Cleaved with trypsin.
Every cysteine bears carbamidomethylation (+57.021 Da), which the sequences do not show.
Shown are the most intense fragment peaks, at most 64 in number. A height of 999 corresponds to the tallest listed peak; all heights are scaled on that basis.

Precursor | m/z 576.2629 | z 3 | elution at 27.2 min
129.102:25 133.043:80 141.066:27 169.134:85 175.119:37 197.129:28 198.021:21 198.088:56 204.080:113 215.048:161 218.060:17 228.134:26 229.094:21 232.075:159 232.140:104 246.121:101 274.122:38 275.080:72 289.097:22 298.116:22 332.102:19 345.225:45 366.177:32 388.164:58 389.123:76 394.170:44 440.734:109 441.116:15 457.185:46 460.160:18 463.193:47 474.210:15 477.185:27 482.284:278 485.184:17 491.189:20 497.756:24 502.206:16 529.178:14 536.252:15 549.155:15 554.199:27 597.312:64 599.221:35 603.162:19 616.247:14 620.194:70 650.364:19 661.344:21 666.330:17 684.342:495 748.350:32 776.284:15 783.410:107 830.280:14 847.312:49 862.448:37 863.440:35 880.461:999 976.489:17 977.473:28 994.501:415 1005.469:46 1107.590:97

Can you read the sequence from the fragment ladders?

In neutral form, the 3+ precursor at m/z 576.2629 has a mass of 1725.767 Da.

y series (read from the C-terminus; start 19.018, water plus a proton):
y1 175.119: +156.101 = R
y2 232.140: +57.021 = G
y3 345.225: +113.085 = L/I
y4 482.284: +137.059 = H
y5 597.312: +115.028 = D
y6 684.342: +87.030 = S
y7 783.410: +99.068 = V
y8 880.461: +97.051 = P
y9 994.501: +114.040 = N
y10 1107.590: +113.089 = L/I
Mass difference, last y ion to MH+: 619.18 = an unresolved gap

Beginning at a proton (1.007), read the b ions from the N-terminus:
b2 232.075: +231.068 = a gap that could be A + C(+57.02)
b3 289.097: +57.022 = G
b5 460.160: +171.063 = a gap that could be G + N
b6 620.194: +160.034 = C(+57.02)
b8 847.312: +227.118 = a gap that could be L/I + N, or Q + V

The steps fix <gap 231.068>G<gap 171.063>CLNPVSDHLGR, where a mass stands for residues that they leave open. L is written for L/I.

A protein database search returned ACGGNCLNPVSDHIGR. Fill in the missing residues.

231.068 Da is AC(cam), whose residues add up to 231.068.
171.063 Da is GN, whose residues add up to 171.064.
Total: 1725.768 Da calculated, 1725.767 Da from the precursor.

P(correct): 99%
Peak annotations: imm(C(cam)) 133.04, internal-PV-CO 169.13, y1 175.12, internal-PV 197.13, a2 204.08, internal-CG 218.06, internal-LN 228.13, internal-GGN 229.09, b2 232.08, y2 232.14, internal-CL 274.12, internal-NC 275.08, b3 289.10, internal-GNC 332.10, y3 345.23, internal-DHI 366.18, internal-NCL 388.16, internal-CGGN 389.12, y8++ 440.73, b5 460.16, y4 482.28, y9++ 497.76, internal-NCLN 502.21, y5 597.31, b6-NH3 603.16, b6 620.19, y6-H2O 666.33, y6 684.34, y14++ 748.35, y7 783.41, b8 847.31, y8-H2O 862.45, y8-NH3 863.44, y8 880.46, y9-H2O 976.49, y9-NH3 977.47, y9 994.50, y10 1107.59